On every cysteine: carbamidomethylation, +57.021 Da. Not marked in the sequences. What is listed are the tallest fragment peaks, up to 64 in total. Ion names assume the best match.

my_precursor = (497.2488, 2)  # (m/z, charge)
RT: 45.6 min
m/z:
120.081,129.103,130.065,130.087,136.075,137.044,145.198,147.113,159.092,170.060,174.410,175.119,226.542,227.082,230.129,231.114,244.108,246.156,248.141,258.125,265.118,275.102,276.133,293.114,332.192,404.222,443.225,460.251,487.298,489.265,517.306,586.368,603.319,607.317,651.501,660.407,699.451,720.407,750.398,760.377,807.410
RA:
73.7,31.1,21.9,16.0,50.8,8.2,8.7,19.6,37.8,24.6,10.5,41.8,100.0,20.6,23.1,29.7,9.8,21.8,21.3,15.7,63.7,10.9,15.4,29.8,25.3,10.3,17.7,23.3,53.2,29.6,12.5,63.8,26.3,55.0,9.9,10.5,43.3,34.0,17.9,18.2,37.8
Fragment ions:
y1+ 175.119
y5+ 603.319
y6+ 750.398
y7+ 807.410
b2+ 244.108
imm(F) 120.081
imm(W) 159.092
Ranked matches:
1) WGFTNVNR	0.95
Calculated mass: 992.4828 Da
Precursor mass error: +0.2 ppm
Bonds covered: 4 of 7
Order not shown by the fragments: T4-N7

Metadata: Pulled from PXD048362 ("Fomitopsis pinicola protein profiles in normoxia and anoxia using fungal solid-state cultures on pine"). Sample from Fomitopsis pinicola. Enzyme: trypsin. The instrument in this experiment was Orbitrap Exploris 480.